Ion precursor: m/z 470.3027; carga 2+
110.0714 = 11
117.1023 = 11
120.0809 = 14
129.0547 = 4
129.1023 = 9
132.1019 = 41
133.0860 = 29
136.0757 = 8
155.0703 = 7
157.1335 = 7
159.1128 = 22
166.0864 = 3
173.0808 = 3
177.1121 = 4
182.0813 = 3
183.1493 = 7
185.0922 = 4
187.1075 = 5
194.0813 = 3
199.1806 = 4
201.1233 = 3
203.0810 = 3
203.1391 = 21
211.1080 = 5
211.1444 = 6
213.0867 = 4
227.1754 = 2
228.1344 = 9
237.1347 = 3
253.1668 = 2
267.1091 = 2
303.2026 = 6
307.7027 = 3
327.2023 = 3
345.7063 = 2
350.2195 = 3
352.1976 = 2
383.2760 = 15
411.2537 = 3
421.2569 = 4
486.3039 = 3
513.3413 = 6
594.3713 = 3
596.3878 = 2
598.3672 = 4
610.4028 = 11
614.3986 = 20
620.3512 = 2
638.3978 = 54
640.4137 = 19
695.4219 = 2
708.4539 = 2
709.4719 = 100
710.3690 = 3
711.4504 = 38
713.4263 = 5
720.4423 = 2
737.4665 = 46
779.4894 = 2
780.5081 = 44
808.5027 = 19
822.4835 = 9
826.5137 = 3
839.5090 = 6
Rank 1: LLRPTGVAL [99%]
Modified residues: none
Formula: C43H78N12O11
Theoretical neutral mass: 938.5913 Da
Bonds covered: 6 of 8
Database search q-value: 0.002
Protein match: Dysferlin (DYSF, O75923)
Position in protein: 368-376
Measured neutral mass: 938.591 Da
Order not shown by the fragments: P4-G6
Fragment annotation: 132.1019 (y1); 199.1806 (a2); 203.1391 (y2); 227.1754 (b2); 228.1344 (int GVA); 383.2760 (b3); 610.4028 (a6); 638.3978 (b6); 695.4219 (y7-18); 709.4719 (a7); 713.4263 (y7); 720.4423 (b7-17); 737.4665 (b7); 780.5081 (a8); 808.5027 (b8); 826.5137 (y8)

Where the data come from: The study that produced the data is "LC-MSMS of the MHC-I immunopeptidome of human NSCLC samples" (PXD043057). The origin of the sample is Homo sapiens. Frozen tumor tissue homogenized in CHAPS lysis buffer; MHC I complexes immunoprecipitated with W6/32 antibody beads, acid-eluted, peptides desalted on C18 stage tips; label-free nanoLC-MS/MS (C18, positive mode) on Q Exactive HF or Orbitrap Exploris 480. Sample details: material: lung tumor tissue; clinical group: non-small cell lung carcinoma; extract: MHC class I immunoprecipitation (W6/32), eluted peptides. The peptides were analyzed without enzymatic digestion.